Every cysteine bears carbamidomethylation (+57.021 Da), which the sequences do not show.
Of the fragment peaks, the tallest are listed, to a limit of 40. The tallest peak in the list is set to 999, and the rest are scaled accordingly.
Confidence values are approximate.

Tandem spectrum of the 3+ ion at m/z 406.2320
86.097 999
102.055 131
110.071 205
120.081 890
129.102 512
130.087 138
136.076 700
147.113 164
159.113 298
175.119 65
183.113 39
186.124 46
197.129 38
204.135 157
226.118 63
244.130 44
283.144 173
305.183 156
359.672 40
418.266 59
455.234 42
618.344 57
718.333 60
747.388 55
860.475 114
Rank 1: LDKLEAELTGK - secure, 99%
Mods: none | Calculated mass: 1215.6711 Da | Precursor mass error: +2.5 ppm | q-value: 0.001 | Protein: AIP3 domain-containing protein (C14F11.4, B3WFT8) | Protein positions: 112-122
Fragment matches:
mz,ion
147.113,y1
204.135,y2
305.183,y3
418.266,y4
618.344,y6
747.388,y7
860.475,y8
129.102,y1-18
130.087,y1-17
186.124,y2-18
86.097,imm L/I
102.055,imm E

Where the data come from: In terms of species, the sample is from Caenorhabditis elegans. Young adult worms sonicated in PTS buffer; biotinylated proteins enriched on streptavidin agarose; reduced, alkylated, trypsin digested, detergent removed, C18 desalted. Sample conditions: material: whole animals, neuronal proteins labelled by TurboID; genotype: pan-neuronal pkc-1(A160E) gain of function; pan-neuronal TurboID; time: young adult; extract: streptavidin-enriched proteins, total peptides. The digesting enzyme was trypsin. MS2 spectra: HCD, acquired on Q Exactive HF.